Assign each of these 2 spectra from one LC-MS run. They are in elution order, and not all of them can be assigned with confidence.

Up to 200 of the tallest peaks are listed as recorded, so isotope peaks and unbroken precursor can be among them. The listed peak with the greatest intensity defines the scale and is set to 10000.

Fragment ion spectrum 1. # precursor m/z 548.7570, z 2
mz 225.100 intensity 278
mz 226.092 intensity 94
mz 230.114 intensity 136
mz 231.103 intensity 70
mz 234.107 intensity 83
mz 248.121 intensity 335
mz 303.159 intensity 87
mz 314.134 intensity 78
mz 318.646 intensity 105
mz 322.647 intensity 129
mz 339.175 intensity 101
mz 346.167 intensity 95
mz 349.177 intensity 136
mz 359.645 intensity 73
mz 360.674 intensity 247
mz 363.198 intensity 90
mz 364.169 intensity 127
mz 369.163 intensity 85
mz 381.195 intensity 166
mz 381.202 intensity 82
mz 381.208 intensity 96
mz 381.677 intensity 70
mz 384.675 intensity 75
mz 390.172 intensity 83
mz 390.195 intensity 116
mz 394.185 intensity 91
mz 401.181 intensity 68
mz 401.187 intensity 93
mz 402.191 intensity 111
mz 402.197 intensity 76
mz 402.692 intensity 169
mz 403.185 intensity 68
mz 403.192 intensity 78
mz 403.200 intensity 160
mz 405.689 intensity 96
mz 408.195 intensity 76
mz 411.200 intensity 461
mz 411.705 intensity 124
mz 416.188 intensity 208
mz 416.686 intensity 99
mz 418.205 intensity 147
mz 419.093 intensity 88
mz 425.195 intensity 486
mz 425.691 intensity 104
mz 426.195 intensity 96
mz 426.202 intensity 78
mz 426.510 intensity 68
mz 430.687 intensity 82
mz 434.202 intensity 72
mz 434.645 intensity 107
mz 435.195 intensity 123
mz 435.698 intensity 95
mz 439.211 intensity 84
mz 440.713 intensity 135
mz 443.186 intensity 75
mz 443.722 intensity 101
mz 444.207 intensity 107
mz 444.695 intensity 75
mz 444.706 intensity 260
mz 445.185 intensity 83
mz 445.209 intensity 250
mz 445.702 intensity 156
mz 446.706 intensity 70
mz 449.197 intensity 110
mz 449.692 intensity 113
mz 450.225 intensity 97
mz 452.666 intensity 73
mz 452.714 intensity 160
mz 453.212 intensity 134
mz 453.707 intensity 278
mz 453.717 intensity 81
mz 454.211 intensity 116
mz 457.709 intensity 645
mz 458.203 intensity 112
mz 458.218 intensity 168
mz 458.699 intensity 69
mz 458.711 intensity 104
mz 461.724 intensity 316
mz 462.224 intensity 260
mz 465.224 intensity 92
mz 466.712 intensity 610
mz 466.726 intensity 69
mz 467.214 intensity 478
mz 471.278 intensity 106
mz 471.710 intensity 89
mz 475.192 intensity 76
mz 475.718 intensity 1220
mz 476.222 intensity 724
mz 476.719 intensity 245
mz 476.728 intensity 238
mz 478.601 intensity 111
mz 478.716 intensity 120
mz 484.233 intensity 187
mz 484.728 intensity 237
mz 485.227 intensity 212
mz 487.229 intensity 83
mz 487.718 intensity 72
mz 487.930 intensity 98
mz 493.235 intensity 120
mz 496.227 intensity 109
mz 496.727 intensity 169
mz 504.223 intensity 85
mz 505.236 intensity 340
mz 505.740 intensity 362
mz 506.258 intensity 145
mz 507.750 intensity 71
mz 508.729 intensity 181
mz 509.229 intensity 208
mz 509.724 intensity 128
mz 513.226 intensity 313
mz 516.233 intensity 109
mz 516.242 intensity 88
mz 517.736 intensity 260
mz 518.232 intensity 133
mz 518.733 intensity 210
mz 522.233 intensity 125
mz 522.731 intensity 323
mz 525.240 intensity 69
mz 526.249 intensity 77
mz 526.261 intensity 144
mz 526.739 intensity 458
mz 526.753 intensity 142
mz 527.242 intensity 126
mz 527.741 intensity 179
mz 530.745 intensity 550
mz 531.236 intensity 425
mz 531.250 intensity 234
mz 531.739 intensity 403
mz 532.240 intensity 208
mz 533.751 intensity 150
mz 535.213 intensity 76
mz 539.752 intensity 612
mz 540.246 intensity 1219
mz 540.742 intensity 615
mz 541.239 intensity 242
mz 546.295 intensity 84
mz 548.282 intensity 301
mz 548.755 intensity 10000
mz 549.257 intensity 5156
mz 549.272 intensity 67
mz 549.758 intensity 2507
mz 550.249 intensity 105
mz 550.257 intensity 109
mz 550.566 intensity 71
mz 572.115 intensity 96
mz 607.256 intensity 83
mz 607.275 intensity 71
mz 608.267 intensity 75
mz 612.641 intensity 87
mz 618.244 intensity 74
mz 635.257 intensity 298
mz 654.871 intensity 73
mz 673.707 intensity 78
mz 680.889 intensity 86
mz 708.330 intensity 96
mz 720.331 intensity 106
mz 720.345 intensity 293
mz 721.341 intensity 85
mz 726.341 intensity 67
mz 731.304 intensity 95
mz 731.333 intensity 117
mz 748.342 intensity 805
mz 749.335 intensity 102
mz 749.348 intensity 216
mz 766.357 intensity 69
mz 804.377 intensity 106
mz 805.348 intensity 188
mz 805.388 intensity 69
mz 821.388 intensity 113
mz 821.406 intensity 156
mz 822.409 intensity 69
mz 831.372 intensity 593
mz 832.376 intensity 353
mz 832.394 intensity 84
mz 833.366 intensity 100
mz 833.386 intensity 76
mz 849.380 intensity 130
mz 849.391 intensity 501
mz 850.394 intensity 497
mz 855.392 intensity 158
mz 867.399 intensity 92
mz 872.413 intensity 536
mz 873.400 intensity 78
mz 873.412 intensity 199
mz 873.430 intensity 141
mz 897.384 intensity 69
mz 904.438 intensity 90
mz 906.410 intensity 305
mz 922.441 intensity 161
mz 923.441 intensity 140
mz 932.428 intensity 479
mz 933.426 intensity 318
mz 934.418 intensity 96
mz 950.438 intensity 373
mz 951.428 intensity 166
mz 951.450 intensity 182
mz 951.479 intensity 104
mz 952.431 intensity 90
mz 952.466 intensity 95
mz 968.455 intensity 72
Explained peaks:
b2	225.100
y2-18	230.114
y2	248.121
y3	349.177
y6(2+)	363.198
b7-18(2+)	416.188
b7-18(2+)+i	416.686
b7(2+)	425.195
y4	450.225
b8-18(2+)	466.712
b8-18(2+)+i	467.214
y8-17(2+)	471.710
b8(2+)	475.718
b8(2+)+i	476.222
b8(2+)+2i	476.728
p-18(2+)	539.752
p-17(2+)	540.246
p-17(2+)+i	540.742
p-17(2+)+2i	541.239
p(2+)	548.755
p(2+)+i	549.257
p(2+)+2i	549.758
p(2+)+3i	550.257
a6	720.345
b6-17	731.304
b6	748.342
b6+i	749.348
b7-18	831.372
b7-18+i	832.376
b7-18+2i	833.386
b7	849.391
b7+i	850.394
y7-17	855.392
y7	872.413
y7+i	873.412
a8	922.441
a8+i	923.441
b8-18	932.428
b8-18+i	933.426
b8	950.438
Peptide candidates: {"HSM[Oxidation]FKTTTQ": "outside chance"}

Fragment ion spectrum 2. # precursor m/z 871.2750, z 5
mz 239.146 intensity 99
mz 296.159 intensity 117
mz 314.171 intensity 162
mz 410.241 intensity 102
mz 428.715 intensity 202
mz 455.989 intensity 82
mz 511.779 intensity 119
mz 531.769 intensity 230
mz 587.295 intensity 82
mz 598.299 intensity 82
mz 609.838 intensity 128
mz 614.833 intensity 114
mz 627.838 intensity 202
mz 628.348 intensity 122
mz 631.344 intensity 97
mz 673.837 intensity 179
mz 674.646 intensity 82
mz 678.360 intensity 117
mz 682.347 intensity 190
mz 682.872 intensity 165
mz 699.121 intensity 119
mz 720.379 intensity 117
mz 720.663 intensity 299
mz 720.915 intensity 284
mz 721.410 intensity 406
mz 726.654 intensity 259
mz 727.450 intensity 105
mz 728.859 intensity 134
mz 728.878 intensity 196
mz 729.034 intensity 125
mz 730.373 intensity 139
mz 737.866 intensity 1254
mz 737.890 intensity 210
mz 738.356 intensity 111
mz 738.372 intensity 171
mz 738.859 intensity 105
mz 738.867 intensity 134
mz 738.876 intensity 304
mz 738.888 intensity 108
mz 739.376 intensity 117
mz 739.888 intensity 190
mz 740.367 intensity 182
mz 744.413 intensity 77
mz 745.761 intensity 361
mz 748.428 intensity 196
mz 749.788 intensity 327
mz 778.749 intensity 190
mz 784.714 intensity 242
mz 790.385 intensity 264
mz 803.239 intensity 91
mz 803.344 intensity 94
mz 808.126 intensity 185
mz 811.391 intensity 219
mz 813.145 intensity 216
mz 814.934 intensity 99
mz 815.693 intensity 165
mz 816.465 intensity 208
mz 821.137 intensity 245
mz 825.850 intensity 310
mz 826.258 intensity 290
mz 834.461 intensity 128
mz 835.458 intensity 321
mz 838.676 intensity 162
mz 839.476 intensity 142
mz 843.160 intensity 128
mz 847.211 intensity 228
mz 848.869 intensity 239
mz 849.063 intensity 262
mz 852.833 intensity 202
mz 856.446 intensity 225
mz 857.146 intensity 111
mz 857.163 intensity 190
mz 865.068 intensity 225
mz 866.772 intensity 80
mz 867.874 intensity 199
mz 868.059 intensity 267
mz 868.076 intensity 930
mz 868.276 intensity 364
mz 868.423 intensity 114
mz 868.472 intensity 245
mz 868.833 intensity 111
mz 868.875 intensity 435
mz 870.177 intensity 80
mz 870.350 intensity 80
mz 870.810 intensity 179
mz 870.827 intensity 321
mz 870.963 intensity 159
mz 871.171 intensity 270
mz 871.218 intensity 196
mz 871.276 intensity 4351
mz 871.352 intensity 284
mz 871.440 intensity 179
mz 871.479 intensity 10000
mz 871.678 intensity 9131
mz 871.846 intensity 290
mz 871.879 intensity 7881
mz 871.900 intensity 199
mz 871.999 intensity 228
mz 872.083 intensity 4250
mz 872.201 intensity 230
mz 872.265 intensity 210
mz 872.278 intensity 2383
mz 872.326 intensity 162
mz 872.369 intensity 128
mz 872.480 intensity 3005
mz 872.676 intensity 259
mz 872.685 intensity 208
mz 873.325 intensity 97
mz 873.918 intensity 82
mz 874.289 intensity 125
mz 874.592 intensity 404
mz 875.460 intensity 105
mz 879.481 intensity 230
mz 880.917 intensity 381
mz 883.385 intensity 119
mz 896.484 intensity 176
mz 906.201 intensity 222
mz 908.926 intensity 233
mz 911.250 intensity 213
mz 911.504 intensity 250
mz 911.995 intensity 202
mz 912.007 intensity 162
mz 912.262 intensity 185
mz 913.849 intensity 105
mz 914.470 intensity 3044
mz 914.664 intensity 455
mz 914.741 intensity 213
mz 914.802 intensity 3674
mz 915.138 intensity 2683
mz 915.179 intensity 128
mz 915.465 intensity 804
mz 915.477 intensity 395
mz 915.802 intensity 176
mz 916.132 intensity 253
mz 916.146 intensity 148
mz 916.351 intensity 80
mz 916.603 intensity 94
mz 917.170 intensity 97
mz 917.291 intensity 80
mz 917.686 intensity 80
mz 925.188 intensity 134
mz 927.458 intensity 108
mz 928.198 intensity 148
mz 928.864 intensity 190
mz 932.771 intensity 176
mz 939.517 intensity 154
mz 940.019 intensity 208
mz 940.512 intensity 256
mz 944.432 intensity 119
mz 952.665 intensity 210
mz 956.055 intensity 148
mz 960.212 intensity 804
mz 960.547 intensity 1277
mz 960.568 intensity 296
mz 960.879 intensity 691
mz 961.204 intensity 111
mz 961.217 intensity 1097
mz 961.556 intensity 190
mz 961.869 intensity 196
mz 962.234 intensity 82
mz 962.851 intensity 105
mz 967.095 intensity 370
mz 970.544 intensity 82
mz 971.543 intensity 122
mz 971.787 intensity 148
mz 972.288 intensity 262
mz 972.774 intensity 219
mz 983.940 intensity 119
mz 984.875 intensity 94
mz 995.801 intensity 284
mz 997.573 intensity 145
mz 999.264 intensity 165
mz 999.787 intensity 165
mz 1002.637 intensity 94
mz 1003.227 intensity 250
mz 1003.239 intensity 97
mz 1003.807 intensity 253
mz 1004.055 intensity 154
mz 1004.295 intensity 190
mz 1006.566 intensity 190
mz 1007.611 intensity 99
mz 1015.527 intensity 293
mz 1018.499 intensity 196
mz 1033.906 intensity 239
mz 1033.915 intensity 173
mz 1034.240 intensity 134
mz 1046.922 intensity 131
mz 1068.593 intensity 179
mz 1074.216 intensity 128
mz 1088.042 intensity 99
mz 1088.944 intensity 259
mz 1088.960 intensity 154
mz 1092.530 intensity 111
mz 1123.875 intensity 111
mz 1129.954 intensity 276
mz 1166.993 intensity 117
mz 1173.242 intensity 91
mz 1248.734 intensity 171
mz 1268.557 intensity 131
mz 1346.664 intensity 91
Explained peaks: none made
Peptide candidates: no reliable match

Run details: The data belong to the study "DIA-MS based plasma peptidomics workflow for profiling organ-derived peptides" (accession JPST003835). In terms of species, the sample is from Mus musculus. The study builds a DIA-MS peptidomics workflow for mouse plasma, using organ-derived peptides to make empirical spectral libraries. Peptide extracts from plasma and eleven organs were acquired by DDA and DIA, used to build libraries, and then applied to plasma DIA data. Conditions of this sample: material: kidney; extract: endogenous peptide extract. Note that the peptides were measured with no protease digestion. Instrument: timsTOF HT.